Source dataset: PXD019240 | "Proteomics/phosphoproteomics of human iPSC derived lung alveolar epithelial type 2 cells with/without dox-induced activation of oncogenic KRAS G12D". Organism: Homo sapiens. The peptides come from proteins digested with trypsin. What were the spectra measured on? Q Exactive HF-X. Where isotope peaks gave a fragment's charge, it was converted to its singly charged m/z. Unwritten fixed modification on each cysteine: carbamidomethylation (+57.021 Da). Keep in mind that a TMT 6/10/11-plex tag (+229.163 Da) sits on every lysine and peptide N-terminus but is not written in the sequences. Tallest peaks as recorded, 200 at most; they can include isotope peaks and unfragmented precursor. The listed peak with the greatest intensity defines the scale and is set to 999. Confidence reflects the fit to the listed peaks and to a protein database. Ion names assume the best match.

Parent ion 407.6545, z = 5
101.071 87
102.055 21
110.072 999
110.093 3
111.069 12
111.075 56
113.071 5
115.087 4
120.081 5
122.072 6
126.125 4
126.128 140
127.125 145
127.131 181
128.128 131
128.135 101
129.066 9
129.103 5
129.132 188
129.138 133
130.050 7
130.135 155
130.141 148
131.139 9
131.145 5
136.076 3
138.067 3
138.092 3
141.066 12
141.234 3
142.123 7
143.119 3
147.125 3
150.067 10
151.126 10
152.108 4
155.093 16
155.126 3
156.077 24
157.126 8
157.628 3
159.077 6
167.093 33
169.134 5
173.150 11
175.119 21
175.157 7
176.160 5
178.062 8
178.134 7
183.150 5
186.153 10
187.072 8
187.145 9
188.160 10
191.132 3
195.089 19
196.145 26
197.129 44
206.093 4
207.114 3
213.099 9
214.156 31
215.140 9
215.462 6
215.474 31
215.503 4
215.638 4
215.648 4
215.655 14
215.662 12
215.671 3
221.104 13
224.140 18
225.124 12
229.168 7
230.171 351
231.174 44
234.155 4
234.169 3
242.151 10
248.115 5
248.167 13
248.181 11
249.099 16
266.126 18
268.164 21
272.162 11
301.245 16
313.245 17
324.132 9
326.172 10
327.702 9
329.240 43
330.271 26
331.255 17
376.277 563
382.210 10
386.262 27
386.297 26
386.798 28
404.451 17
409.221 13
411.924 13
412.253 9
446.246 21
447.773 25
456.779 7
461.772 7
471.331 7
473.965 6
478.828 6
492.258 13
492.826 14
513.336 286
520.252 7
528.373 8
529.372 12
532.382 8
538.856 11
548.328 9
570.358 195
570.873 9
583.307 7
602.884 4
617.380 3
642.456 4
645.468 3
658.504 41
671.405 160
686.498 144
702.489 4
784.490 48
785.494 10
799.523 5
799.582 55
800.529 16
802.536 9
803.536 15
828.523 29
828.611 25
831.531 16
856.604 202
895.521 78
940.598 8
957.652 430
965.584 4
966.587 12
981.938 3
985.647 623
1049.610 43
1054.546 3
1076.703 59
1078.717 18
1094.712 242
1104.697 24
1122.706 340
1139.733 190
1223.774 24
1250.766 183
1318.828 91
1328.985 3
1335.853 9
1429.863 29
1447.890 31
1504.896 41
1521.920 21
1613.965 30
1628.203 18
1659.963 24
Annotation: [(376.277, "y1"), (513.336, "y2"), (570.358, "y3"), (671.405, "y4"), (784.490, "y5"), (456.779, "y6^2"), (1049.610, "y7"), (329.240, "b1"), (686.498, "b2"), (799.582, "b3"), (856.604, "b4"), (985.647, "b5"), (1122.706, "b6"), (1250.766, "b7"), (1521.920, "b10"), (895.521, "y6-NH3"), (447.773, "y6-H2O^2"), (1104.697, "b6-H2O"), (1504.896, "b10-NH3"), (301.245, "a1"), (658.504, "a2"), (828.611, "a4"), (957.652, "a5"), (1094.712, "a6"), (141.066, "internal TG-H2O"), (159.077, "internal TG"), (167.093, "internal GH-CO"), (187.072, "internal GE"), (187.145, "internal LT-CO"), (195.089, "internal GH"), (197.129, "internal LT-H2O"), (214.156, "internal QL-CO"), (215.140, "internal LT"), (242.151, "internal QL"), (266.126, "internal HQ"), (272.162, "internal LTG"), (324.132, "internal GEH"), (409.221, "internal LTGH"), (528.373, "internal KIG"), (101.071, "imm Q"), (102.055, "imm E"), (110.072, "imm H"), (230.171, "cleaved tag"), (126.125, "tag reporter"), (126.128, "tag reporter"), (127.125, "tag reporter"), (127.131, "tag reporter"), (128.128, "tag reporter"), (128.135, "tag reporter"), (129.132, "tag reporter"), (129.138, "tag reporter"), (130.135, "tag reporter"), (130.141, "tag reporter"), (131.139, "tag reporter"), (131.145, "tag reporter"), (111.075, "imm H isotope"), (231.174, "cleaved tag isotope"), (785.494, "y5 isotope")]
Best hit: VKIGEHQLTGHK, 99%
Calculated monoisotopic mass: 2033.2354 Da
Cleavages seen: 11 of 11
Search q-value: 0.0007
Protein match: 5'-AMP-activated protein kinase catalytic subunit alpha-2 (PRKAA2, P54646)
Residues: 30-41
Order taken from the database: none